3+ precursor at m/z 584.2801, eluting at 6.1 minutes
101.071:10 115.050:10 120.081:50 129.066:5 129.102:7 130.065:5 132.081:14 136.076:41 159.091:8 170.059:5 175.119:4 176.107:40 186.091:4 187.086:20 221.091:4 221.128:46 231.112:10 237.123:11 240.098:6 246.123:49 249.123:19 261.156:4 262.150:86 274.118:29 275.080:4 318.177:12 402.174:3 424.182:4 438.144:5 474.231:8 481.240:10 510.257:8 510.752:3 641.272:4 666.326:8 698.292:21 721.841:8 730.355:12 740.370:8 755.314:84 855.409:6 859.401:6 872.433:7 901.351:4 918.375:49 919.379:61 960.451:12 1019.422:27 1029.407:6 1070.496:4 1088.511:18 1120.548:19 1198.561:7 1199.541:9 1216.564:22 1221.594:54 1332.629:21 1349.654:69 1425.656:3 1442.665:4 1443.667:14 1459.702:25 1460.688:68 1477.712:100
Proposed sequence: SWQQTTFQNRPDSR (confident)
Error: +0.1 ppm
Matched intensity: 55%
Bonds covered: 9 of 13
Annotated peaks: 101.071: immonium Q, 120.081: immonium F, 159.091: immonium W, 175.119: y1, 221.128: internal TF-CO, 231.112: internal TF-H2O, 246.123: a2, 249.123: internal TF, 262.150: y2, 274.118: b2, 402.174: b3, 474.231: y4, 510.257: y8++, 666.326: y11-H2O++, 730.355: y12-H2O++, 855.409: y7-NH3, 872.433: y7, 1120.548: y9, 1221.594: y10, 1332.629: y11-NH3, 1349.654: y11, 1459.702: y12-H2O, 1460.688: y12-NH3, 1477.712: y12

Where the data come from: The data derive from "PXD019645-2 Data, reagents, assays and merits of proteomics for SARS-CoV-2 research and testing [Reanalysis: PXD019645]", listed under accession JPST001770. The protease used was trypsin. Recorded on Orbitrap Fusion Lumos.